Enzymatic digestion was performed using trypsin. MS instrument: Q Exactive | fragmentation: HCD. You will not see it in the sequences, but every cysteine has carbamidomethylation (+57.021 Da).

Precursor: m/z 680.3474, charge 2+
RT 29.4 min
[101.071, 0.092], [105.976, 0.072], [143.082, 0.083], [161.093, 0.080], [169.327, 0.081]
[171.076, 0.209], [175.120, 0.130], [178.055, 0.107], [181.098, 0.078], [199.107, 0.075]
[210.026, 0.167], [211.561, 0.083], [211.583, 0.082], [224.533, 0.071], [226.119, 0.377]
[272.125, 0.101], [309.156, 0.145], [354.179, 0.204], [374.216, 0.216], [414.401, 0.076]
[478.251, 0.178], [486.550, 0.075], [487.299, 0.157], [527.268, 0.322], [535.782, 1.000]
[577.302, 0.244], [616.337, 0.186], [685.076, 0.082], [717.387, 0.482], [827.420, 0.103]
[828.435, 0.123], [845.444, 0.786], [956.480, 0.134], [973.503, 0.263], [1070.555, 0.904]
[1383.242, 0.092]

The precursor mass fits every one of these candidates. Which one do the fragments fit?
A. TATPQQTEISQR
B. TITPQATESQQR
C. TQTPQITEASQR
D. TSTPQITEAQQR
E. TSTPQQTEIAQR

E; TSTPQQTEIAQR. Series b and y, matched ions: 1 for A, 1 for B, 1 for C, 5 for D and 9 for E.

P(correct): 0.99
Explained peaks: 535.782: y9^2 | 1070.555: y9 | 845.444: y7 | 717.387: y6 | 226.119: int. PQ | 527.268: y9-17^2 | 973.503: y8 | 577.302: y10-18^2 | 374.216: y3 | 171.076: b2-18 | 354.179: int. PQQ | 616.337: y5 | 478.251: y8-18^2 | 487.299: y4 | 956.480: y8-17 | 175.120: y1 | 272.125: b3-18 | 101.071: immonium Q | 161.093: a2 | 181.098: int. TP-18 | 199.107: int. TP